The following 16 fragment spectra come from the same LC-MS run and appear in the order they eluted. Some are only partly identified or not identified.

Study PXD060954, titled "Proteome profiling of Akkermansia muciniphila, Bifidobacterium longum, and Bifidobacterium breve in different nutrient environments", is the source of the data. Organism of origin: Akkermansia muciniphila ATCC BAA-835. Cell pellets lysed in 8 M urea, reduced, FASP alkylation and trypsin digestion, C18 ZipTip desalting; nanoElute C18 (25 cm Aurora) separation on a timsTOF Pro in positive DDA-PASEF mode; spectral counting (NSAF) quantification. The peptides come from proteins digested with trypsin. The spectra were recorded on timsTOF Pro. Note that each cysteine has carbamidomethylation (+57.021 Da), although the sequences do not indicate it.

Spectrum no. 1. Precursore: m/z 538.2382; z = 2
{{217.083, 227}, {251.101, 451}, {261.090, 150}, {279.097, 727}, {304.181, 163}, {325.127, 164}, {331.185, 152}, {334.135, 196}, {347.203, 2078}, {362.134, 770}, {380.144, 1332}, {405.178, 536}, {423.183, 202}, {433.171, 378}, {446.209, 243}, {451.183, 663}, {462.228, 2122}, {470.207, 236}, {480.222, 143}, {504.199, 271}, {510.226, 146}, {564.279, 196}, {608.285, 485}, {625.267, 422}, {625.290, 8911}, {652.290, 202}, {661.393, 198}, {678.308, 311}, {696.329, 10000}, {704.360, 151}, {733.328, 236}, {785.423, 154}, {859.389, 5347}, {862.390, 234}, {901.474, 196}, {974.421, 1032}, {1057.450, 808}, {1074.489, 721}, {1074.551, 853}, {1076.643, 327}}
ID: TDYAYDTAR [confident, 99%]
Matched peaks:
- 217.083: b2
- 251.101: DY-28 internal
- 279.097: DY internal
- 347.203: y3
- 362.134: b3-18
- 380.144: b3
- 423.183: a4
- 433.171: b4-18
- 451.183: b4
- 462.228: y4
- 625.290: y5
- 678.308: y6-18
- 696.329: y6
- 859.389: y7
- 974.421: y8

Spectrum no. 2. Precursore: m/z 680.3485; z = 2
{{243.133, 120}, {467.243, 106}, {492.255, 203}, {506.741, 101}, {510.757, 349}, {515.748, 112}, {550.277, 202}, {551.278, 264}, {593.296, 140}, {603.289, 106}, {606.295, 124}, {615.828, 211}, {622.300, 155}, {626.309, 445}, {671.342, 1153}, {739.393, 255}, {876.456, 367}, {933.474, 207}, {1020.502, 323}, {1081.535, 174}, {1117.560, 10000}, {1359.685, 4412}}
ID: EIPSGHINTTYK [confident, 99%]
Matched peaks:
- 243.133: b2
- 467.243: y8^2
- 492.255: PSGHI internal
- 510.757: y9^2
- 550.277: y10-18^2
- 603.289: b6-18
- 606.295: PSGHIN internal
- 615.828: y11^2
- 626.309: y5
- 671.342: precursor-18^2
- 739.393: y6
- 876.456: y7
- 933.474: y8
- 1020.502: y9
- 1117.560: y10
- 1359.685: precursor

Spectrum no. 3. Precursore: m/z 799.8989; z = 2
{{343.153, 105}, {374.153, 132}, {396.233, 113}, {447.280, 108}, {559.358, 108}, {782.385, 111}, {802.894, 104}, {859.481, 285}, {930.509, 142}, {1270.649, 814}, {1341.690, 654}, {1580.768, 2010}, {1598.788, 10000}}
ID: EQAPENAHYITIGR [probable, 90%]
Matched peaks:
- 559.358: y5
- 859.481: y7
- 930.509: y8
- 1270.649: y11
- 1341.690: y12
- 1598.788: precursor

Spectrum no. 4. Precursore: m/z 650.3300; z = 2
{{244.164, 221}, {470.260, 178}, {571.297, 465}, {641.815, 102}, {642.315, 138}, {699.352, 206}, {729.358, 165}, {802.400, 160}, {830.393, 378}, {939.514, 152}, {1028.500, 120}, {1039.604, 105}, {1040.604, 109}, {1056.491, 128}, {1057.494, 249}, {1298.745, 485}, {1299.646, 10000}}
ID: RIWDQMPEPK [probable, 90%]
Matched peaks:
- 244.164: y2
- 470.260: y4
- 571.297: b4
- 641.815: precursor-17^2
- 642.315: precursor-17^2 isotope
- 699.352: b5
- 729.358: y6
- 802.400: a6
- 830.393: b6
- 1028.500: a8
- 1056.491: b8
- 1299.646: precursor

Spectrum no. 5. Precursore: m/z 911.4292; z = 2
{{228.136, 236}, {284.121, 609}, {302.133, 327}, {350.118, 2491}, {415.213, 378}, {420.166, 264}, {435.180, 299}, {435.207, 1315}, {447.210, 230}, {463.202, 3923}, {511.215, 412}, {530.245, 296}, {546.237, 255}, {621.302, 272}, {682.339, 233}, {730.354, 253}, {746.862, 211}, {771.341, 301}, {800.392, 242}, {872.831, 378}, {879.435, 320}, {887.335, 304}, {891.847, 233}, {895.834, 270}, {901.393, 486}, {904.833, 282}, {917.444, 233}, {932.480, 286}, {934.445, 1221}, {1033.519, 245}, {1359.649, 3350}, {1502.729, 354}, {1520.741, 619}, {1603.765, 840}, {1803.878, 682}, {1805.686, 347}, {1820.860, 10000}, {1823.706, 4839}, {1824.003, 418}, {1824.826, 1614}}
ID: AM[Oxidation]MIPSDQEQQFGPVK [likely, 75%]; alternatively AMM[Oxidation]IPSDQEQQFGPVK [unlikely, 10%]
The peaks do not settle the modification site.
Matched peaks (top candidate):
- 350.118: b3
- 435.207: a4
- 463.202: b4
- 932.480: y8
- 1359.649: y12
- 1603.765: y14

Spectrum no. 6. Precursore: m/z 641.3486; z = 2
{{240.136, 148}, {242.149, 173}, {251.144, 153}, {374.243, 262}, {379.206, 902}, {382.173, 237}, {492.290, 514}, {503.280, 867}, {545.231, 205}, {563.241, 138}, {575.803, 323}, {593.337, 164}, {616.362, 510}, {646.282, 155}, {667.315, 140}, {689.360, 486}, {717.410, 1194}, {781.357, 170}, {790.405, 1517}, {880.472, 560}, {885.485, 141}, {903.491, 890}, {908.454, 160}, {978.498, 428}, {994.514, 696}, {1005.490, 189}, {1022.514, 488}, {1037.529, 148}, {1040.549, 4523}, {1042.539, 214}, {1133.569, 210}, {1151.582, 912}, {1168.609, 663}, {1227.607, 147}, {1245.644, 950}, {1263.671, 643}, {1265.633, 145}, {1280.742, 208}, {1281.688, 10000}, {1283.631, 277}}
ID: LQHLTWENLK [confident, 99%]
Matched peaks:
- 242.149: b2
- 374.243: y3
- 379.206: b3
- 492.290: b4
- 503.280: y4
- 575.803: y9-18^2
- 593.337: b5
- 689.360: y5
- 790.405: y6
- 885.485: y7-18
- 903.491: y7
- 908.454: b7
- 1040.549: y8
- 1151.582: y9-17
- 1168.609: y9
- 1281.688: precursor
Probable second peptide in the scan: EGVNYTINLEK (2+), giving b5 563.241, y5 616.362, y6 717.410, y7 880.472, y8 994.514

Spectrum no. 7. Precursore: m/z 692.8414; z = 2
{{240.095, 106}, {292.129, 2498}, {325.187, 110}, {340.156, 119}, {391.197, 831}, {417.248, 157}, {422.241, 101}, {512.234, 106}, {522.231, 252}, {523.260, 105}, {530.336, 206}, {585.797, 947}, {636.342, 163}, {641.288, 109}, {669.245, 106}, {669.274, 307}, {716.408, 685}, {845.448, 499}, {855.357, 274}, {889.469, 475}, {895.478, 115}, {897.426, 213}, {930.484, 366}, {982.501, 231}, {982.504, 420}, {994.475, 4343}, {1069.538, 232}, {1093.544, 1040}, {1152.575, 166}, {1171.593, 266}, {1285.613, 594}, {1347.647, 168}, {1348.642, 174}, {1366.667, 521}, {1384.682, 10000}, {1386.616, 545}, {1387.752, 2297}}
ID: YQVPGGM[Oxidation]LSNFR [probable, 90%]
Matched peaks:
- 292.129: b2
- 325.187: QVP internal
- 391.197: b3
- 523.260: y4
- 636.342: y5
- 897.426: y8
- 994.475: y9
- 1093.544: y10

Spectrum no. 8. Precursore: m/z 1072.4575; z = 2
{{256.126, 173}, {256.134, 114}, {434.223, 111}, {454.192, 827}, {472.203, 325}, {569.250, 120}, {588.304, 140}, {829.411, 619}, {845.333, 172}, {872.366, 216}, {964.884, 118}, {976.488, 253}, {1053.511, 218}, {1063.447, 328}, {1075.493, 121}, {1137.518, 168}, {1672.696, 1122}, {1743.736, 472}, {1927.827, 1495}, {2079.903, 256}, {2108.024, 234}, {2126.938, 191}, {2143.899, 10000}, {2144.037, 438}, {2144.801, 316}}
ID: ESPSAPEM[Oxidation]YCFPGSDAINR [probable, 90%]
Matched peaks:
- 256.126: PSA internal
- 454.192: b5-18
- 472.203: b5
- 569.250: b6
- 588.304: y5
- 829.411: y8
- 845.333: b8
- 872.366: y15^2
- 976.488: y9
- 1063.447: precursor-18^2
- 1672.696: y14
- 1743.736: y15
- 1927.827: y17
- 2143.899: precursor

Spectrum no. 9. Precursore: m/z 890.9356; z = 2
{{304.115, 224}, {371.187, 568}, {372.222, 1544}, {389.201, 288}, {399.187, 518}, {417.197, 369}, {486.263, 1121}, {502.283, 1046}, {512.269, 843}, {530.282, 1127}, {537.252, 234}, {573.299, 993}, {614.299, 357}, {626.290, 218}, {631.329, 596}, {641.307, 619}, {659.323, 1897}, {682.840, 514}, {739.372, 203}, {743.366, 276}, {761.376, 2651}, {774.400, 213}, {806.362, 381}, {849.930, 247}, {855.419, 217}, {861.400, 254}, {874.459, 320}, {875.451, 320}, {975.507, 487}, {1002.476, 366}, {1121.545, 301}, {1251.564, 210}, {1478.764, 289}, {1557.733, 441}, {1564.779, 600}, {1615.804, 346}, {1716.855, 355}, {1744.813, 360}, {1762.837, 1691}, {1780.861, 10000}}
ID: ESSLLEM[Oxidation]TLTSSNPQK [confident, 99%]
Matched peaks:
- 304.115: b3
- 372.222: y3
- 389.201: a4
- 399.187: b4-18
- 417.197: b4
- 486.263: y4
- 502.283: a5
- 512.269: b5-18
- 530.282: b5
- 573.299: y5
- 626.290: y11^2
- 631.329: a6
- 641.307: b6-18
- 659.323: b6
- 682.840: y12^2
- 739.372: y13^2
- 743.366: y7-18
- 761.376: y7
- 806.362: b7
- 874.459: y8
- 975.507: y9
- 1002.476: b9-18
- 1121.545: b10
- 1251.564: y11
- 1564.779: y14
- 1780.861: precursor

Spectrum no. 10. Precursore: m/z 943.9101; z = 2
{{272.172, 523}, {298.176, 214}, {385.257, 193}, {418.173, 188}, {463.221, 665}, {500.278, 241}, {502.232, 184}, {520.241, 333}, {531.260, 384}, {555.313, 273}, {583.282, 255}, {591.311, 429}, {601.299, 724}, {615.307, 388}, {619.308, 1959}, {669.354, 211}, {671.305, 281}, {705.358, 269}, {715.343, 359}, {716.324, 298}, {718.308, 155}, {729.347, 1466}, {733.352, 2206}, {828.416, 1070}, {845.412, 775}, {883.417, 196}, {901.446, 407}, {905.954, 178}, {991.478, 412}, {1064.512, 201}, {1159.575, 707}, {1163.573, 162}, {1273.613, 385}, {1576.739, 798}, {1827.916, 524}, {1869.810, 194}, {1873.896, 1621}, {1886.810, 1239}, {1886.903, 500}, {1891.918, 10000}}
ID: VM[Oxidation]EDGVAMQLCNFSNR [possible, 45%]; alternatively VMEDGVAM[Oxidation]QLCNFSNR [unlikely, 15%]
The peaks do not settle the modification site.
Matched peaks (top candidate):
- 718.308: b7
- 1886.810: precursor

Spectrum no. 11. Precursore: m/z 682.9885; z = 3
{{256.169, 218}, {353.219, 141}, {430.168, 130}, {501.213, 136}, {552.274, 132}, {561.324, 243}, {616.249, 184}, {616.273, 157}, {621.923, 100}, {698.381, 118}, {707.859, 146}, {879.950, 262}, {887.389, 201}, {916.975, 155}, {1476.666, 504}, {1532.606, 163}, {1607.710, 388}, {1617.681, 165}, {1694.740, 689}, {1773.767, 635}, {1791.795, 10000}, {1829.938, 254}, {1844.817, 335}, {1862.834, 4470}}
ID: ALAPSMNWEDAYHTEALK [probable, 90%]
Matched peaks:
- 353.219: b4
- 430.168: NWE internal
- 561.324: y5
- 616.249: PSMNW internal
- 698.381: y6
- 887.389: y15-18^2
- 1476.666: y12
- 1607.710: y13
- 1694.740: y14
- 1773.767: y15-18
- 1791.795: y15
- 1844.817: y16-18
- 1862.834: y16

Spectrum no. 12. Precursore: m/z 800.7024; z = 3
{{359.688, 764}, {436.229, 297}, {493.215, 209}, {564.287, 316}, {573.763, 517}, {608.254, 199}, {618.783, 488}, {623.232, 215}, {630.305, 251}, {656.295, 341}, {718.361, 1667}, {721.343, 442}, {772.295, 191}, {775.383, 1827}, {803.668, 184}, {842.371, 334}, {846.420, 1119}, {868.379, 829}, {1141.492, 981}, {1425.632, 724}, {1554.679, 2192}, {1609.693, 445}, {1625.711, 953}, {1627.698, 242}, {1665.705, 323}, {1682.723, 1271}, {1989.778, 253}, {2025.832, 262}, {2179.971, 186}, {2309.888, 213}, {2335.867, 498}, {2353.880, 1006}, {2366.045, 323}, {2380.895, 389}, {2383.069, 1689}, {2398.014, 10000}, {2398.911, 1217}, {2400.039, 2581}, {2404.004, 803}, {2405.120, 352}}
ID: NHPCVIM[Oxidation]WSLGNEAGPGQNFR [confident, 99%]
Matched peaks:
- 359.688: y6^2
- 436.229: y3
- 564.287: y4
- 573.763: y11^2
- 608.254: b5
- 618.783: b10-18^2
- 630.305: y12^2
- 656.295: b11^2
- 718.361: y6
- 721.343: b6
- 775.383: y7
- 846.420: y8
- 868.379: b7
- 1141.492: b9
- 1425.632: b12
- 1554.679: b13
- 1625.711: b14
- 1665.705: b15-17
- 1682.723: b15

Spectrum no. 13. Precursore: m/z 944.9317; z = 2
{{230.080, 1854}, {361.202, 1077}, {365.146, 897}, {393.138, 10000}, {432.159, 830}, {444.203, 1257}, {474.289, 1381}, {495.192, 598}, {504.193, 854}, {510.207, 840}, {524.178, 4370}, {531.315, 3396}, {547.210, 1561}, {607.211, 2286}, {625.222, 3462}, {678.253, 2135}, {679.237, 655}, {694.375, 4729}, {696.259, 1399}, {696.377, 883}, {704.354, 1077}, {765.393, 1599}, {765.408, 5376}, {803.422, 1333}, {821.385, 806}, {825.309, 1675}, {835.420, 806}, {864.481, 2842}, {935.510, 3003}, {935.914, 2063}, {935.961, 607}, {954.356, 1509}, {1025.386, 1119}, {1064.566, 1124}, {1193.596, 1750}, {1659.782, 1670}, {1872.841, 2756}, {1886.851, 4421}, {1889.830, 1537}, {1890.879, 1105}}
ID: DNYMTAEEAVAYGLVDK [confident, 99%]
Matched peaks:
- 230.080: b2
- 361.202: y3
- 365.146: a3
- 393.138: b3
- 474.289: y4
- 524.178: b4
- 531.315: y5
- 607.211: b5-18
- 625.222: b5
- 678.253: b6-18
- 679.237: b6-17
- 694.375: y6
- 696.259: b6
- 765.408: y7
- 821.385: y15-18^2
- 825.309: b7
- 864.481: y8
- 935.510: y9
- 935.914: precursor-18^2
- 954.356: b8
- 1025.386: b9
- 1064.566: y10
- 1193.596: y11
- 1659.782: y15

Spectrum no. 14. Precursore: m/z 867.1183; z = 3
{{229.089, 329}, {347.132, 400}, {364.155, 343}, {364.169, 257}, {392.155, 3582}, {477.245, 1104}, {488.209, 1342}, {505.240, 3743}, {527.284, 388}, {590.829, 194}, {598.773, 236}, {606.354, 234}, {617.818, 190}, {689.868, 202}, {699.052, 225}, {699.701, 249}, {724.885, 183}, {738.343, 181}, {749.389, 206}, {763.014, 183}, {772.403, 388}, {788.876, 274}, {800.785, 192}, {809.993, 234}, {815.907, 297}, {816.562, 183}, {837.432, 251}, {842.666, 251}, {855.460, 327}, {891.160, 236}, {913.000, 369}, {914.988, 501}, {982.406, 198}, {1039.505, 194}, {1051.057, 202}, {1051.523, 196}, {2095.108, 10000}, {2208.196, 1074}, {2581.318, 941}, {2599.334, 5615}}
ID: NGGYIPGIRPGPPTALFLDQTMQR [possible, 60%]
Matched peaks:
- 392.155: b4
- 477.245: a5
- 488.209: b5-17
- 505.240: b5
- 724.885: b15^2
- 772.403: b8
- 2095.108: y19
- 2208.196: y20
- 2599.334: precursor

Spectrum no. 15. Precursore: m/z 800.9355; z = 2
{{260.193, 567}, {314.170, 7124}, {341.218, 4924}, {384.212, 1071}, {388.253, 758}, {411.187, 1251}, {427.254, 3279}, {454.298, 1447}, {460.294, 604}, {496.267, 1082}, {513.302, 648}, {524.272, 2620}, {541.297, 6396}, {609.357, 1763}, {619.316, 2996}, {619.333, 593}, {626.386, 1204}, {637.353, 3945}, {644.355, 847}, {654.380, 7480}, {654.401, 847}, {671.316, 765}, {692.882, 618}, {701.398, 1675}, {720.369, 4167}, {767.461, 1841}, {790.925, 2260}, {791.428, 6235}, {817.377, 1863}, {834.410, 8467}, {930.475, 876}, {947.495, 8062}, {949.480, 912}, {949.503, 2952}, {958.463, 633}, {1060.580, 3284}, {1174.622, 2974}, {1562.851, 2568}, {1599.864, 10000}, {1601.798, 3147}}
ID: AELLNILNTCAQLK [confident, 99%]
Matched peaks:
- 260.193: y2
- 314.170: b3
- 341.218: LLN internal
- 388.253: y3
- 427.254: b4
- 454.298: LLNI internal
- 513.302: a5
- 524.272: b5-17
- 541.297: b5
- 619.316: y5
- 626.386: a6
- 637.353: b6-17
- 644.355: y11^2
- 654.380: b6
- 720.369: y6
- 767.461: b7
- 817.377: y7-17
- 834.410: y7
- 930.475: y8-17
- 947.495: y8
- 1060.580: y9
- 1174.622: y10

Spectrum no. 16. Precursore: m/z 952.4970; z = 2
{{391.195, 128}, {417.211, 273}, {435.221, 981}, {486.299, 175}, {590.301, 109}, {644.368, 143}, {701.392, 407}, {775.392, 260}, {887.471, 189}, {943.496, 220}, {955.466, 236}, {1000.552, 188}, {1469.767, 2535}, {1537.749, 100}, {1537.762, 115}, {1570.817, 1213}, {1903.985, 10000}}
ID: YGITPGSVELWGTGTPLR [probable, 90%]
Matched peaks:
- 417.211: b4-18
- 435.221: b4
- 486.299: y4
- 644.368: y6
- 701.392: y7
- 775.392: b8
- 887.471: y8
- 943.496: precursor-18^2
- 1000.552: y9
- 1469.767: y14
- 1570.817: y15
- 1903.985: precursor